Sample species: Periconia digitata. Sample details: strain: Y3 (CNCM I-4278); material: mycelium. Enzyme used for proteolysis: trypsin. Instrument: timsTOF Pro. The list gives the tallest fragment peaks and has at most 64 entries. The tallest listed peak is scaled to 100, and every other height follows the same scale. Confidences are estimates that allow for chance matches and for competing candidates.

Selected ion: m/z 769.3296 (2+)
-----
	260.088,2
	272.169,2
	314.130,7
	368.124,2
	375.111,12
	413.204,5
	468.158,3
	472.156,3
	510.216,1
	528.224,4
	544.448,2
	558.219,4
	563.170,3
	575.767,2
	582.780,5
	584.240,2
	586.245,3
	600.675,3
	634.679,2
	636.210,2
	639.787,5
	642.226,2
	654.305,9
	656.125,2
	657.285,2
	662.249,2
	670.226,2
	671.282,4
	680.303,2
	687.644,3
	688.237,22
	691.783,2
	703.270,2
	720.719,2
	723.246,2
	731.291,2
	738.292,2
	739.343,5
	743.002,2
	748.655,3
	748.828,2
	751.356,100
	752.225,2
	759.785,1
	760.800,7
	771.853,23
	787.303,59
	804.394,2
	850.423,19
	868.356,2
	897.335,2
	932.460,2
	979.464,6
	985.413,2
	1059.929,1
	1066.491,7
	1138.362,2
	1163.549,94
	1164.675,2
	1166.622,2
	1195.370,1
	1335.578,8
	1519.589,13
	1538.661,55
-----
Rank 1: DSGDPSEVPGSEAYK
Confidence in the match: 99%
Elemental formula: C64H96N16O28; Calculated monoisotopic mass: 1536.6580 Da; Backbone bonds with an ion: 7 of 14; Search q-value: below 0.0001; Measured neutral mass: 1536.645 Da; Order not fixed by the main ion series: D1-G3, G10-K15
Ion assignments: {"y6": 654.305, "y7": 751.356, "y8": 850.423, "y9": 979.464, "y10": 1066.491, "y11": 1163.549, "y12^2": 639.787, "b3": 260.088, "b4": 375.111, "b7": 688.237, "b8": 787.303, "b7-H2O": 670.226, "int(PSE)": 314.130}